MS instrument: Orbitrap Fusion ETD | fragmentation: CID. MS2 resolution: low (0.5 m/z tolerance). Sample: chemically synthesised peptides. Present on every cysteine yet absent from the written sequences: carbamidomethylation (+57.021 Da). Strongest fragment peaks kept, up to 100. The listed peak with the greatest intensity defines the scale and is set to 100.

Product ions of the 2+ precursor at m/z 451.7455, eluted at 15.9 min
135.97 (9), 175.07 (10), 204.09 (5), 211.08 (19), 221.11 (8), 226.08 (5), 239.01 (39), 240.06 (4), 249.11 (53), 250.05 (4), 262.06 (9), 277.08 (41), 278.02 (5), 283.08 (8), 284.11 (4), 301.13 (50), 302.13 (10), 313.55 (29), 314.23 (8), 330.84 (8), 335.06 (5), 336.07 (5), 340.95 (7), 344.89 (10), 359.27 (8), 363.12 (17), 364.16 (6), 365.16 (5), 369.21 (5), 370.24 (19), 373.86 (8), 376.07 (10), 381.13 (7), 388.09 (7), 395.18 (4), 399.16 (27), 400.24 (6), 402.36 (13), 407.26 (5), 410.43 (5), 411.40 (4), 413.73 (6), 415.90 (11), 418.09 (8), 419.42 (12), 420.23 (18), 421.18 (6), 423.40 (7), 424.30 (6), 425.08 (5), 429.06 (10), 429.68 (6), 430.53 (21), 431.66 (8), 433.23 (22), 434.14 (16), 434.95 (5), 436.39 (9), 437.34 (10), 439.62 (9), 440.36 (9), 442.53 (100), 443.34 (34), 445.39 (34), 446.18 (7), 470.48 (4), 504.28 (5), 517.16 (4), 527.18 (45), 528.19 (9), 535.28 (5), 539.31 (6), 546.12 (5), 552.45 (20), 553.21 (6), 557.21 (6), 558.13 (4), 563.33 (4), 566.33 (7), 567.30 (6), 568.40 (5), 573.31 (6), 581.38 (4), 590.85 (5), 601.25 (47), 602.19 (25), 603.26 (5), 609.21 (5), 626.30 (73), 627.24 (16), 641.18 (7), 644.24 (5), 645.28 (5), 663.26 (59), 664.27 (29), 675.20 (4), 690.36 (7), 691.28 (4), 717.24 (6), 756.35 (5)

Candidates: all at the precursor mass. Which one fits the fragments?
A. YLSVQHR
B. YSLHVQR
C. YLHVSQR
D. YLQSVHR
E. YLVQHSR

E, peptide YLVQHSR. How many b and y ions match? 10 for A, 7 for B, 8 for C, 9 for D and 12 for E.

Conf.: 98%
Peak annotations:
* 175.07 = y1
* 262.06 = y2
* 399.16 = y3
* 527.18 = y4
* 626.30 = y5
* 370.24 = y6++
* 277.08 = b2
* 376.07 = b3
* 504.28 = b4
* 249.11 = a2
* 442.53 = precursor-H2O++
* 400.24 = y3 isotope
* 528.19 = y4 isotope
* 627.24 = y5 isotope